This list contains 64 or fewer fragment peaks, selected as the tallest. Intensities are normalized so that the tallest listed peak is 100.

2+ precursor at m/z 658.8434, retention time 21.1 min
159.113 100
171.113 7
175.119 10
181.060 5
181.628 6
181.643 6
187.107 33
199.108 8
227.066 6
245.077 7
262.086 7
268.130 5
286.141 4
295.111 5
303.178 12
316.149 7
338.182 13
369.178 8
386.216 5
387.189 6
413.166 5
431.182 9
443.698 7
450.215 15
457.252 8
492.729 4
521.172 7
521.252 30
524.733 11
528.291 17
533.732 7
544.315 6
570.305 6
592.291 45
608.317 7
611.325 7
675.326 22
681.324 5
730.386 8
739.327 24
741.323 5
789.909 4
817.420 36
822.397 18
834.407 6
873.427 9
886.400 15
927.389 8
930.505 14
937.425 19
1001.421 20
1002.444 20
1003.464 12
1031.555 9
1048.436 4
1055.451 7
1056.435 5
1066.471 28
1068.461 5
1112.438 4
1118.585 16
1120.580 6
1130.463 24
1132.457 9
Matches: {"TPSTISADQIQR": 0.99}
Elemental formula: C54H93N17O21 | Monoisotopic mass: 1315.6732 Da | Precursor error: -0.7 ppm | Matched intensity: 19% | Bonds covered: 9 of 11 | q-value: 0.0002 | Protein match: Vacuolar zinc transporter ZRC1 (ZRC1, P20107) | Organism: Saccharomyces cerevisiae | Observed mass: 1315.672 Da
Labelled peaks: {"817.420": "y7", "1118.585": "y10", "930.505": "y8", "303.178": "y2", "175.119": "y1", "1031.555": "y9", "730.386": "y6", "369.178": "b4-H2O", "199.108": "b2", "608.317": "y11²⁺", "171.113": "a2", "387.189": "b4", "544.315": "y4", "268.130": "b3-H2O", "286.141": "b3"}

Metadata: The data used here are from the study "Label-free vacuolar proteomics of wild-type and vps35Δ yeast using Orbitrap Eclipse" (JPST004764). In terms of species, the sample is from Saccharomyces cerevisiae. Sample conditions: strain: BY4741; material: isolated vacuoles; genotype: wild type; time: stationary phase. Proteolytic enzyme: trypsin. For these measurements the instrument was Orbitrap Eclipse and fragmentation was done by HCD.